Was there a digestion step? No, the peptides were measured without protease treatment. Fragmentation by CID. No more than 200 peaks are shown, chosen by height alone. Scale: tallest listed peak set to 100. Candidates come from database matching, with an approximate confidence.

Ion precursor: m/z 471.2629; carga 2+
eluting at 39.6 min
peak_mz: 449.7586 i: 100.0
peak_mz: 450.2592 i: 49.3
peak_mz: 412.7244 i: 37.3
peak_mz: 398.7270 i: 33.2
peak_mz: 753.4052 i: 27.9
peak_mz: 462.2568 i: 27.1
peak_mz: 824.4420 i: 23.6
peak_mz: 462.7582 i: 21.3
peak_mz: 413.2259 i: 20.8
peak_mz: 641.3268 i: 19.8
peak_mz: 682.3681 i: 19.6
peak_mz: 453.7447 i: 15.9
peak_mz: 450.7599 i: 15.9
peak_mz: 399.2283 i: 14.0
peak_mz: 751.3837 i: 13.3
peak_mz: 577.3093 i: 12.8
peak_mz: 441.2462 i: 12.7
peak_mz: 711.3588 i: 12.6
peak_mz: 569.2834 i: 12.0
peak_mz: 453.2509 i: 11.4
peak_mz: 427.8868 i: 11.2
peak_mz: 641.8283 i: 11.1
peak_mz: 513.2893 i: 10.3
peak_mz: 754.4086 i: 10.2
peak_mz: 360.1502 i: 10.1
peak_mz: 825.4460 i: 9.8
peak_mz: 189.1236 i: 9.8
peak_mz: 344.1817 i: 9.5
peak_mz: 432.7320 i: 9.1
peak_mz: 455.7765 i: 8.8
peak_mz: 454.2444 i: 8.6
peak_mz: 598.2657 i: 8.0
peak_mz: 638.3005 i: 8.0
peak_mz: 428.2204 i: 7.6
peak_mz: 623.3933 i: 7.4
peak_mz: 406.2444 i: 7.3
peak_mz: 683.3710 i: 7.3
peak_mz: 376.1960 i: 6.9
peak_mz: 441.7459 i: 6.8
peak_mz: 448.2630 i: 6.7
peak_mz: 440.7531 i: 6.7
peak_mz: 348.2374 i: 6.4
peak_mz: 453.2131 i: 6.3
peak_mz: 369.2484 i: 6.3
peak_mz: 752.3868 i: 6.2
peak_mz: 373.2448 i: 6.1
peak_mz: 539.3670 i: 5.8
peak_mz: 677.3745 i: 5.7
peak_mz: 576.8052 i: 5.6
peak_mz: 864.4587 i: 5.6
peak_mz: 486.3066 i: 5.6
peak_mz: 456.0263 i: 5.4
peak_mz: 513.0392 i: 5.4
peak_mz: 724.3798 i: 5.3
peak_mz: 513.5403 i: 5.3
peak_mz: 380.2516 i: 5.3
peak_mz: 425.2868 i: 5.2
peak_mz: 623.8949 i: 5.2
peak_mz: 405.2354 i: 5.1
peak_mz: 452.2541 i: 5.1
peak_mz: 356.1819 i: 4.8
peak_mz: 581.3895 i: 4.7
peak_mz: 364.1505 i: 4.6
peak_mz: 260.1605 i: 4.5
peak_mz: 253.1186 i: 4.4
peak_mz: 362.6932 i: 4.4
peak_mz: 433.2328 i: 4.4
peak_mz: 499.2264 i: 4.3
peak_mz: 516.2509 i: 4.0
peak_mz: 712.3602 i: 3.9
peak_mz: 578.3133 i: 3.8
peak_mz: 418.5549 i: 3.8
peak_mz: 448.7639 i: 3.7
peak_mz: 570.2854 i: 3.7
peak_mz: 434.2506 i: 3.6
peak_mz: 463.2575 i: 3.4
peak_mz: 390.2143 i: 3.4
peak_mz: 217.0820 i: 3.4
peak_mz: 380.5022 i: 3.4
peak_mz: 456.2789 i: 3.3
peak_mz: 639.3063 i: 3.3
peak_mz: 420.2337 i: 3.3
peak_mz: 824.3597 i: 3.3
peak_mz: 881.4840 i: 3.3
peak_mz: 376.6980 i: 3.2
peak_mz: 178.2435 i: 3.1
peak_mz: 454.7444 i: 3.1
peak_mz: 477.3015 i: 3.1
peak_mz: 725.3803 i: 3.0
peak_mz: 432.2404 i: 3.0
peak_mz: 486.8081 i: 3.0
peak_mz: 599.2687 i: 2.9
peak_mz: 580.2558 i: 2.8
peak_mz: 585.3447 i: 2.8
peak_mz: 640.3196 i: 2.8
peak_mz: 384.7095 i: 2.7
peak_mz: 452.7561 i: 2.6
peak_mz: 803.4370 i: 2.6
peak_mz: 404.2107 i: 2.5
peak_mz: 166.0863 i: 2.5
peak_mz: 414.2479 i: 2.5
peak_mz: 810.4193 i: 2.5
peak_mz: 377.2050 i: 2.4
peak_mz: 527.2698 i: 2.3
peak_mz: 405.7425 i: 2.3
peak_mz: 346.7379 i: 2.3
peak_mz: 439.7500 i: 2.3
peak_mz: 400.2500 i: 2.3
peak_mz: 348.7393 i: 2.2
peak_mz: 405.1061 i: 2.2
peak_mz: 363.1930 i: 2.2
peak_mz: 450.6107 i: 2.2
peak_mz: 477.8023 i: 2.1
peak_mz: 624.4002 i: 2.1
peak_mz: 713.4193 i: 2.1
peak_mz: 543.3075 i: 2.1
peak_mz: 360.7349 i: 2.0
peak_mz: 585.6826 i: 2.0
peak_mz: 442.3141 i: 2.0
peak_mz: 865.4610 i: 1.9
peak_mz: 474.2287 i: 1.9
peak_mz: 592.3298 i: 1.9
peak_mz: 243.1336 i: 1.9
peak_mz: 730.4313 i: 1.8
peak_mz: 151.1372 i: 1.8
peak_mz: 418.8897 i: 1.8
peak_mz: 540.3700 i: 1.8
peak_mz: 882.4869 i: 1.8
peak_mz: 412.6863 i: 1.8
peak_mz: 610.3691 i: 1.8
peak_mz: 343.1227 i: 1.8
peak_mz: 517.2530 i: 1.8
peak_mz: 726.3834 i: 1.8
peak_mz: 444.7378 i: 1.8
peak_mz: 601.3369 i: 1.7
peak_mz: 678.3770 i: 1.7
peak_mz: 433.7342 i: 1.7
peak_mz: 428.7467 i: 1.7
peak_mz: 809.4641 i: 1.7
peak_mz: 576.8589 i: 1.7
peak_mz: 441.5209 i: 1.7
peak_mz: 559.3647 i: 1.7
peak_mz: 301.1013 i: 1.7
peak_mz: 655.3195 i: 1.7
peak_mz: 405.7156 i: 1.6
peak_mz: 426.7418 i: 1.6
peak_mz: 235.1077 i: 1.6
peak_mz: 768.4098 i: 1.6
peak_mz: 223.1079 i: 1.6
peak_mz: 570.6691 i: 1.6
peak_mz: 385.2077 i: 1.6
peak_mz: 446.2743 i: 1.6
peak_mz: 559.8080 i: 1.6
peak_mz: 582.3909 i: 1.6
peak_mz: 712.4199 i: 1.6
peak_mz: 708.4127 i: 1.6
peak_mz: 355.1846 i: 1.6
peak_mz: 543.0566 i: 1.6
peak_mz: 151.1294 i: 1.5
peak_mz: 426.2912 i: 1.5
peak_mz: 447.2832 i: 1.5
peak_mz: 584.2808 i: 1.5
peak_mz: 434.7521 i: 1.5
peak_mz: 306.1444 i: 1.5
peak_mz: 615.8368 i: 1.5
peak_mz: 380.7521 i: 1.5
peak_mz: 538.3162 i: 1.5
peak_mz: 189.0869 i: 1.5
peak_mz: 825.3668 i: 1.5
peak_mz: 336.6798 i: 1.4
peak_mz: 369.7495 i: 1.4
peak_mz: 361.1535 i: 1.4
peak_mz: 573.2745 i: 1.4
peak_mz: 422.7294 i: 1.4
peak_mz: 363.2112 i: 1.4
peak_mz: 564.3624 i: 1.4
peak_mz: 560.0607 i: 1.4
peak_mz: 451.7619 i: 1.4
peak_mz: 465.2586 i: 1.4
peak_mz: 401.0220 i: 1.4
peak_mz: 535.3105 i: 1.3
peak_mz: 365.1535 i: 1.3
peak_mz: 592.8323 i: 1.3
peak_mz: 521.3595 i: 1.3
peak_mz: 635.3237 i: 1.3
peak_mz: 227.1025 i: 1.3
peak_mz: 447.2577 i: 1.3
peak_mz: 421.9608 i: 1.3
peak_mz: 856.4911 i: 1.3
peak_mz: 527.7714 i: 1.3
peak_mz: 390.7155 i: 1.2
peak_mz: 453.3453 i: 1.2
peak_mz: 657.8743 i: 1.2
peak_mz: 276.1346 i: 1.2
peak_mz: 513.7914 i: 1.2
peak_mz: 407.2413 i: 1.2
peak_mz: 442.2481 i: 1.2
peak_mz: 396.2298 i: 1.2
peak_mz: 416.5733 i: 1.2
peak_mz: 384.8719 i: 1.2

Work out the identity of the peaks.
189.1236 -> y2 | 260.1605 -> y3 | 373.2448 -> y4 | 276.1346 -> b2 | 569.2834 -> b5 | 682.3681 -> b6 | 753.4052 -> b7 | 377.2050 -> b7++ | 824.4420 -> b8 | 412.7244 -> b8++ | 404.2107 -> b8-NH3++ | 462.2568 -> precursor-H2O++ | 407.2413 -> internal-HGVI | 413.2259 -> b8++ iso1 | 462.7582 -> precursor-H2O++ iso1 | 463.2575 -> precursor-H2O++ iso2 | 570.2854 -> b5 iso1 | 683.3710 -> b6 iso1 | 754.4086 -> b7 iso1 | 825.4460 -> b8 iso1

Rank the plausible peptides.
  FQHGVIAAV (90%)